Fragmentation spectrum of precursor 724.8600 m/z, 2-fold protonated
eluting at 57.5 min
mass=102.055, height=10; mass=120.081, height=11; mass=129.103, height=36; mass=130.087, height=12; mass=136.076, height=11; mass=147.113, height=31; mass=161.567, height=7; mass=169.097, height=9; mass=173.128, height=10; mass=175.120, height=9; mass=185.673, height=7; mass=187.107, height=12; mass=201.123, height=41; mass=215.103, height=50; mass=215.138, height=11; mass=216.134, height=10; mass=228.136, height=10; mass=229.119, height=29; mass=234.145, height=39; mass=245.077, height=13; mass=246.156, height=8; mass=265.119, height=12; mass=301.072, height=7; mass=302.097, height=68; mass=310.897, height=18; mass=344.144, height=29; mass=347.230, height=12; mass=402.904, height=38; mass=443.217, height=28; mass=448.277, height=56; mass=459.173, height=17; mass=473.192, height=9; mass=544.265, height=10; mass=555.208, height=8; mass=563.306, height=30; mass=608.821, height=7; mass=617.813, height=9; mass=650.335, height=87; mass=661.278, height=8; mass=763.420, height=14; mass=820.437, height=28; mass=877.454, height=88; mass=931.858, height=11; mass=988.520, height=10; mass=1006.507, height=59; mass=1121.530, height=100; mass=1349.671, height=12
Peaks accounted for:
- 102.055: immonium E
- 129.103: y1-H2O
- 130.087: y1-NH3
- 147.113: y1
- 173.128: IS-CO internal
- 187.107: a2
- 201.123: IS internal
- 215.103: b2
- 215.138: TI internal
- 216.134: y2-H2O
- 228.136: GGI internal
- 229.119: DI internal
- 234.145: y2
- 245.077: DE internal
- 302.097: DEG internal
- 344.144: DID internal
- 347.230: y3
- 443.217: b4
- 448.277: y4
- 563.306: y5
- 617.813: y12++
- 650.335: y6
- 763.420: y7
- 820.437: y8
- 877.454: y9
- 1006.507: y10
- 1121.530: y11
Leading candidate: VDIDEGGISN(deam)TISK (prob. 0.99)
Modifications: deamidation on N10
Formula: C60H101N15O26
Monoisotopic mass: 1447.7042 Da
Mass error: +0.8 ppm
Cleavages seen: 12 of 13
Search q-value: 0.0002
Neutral mass: 1447.705 Da
Residues whose order the peaks leave open: V1-D2

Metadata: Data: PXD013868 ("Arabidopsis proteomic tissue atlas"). The sample derives from Arabidopsis thaliana. Sample conditions: strain: Columbia-0; genotype: wild type. Proteins were cut into peptides with trypsin. MS/MS on Q Exactive HF, fragmentation by HCD.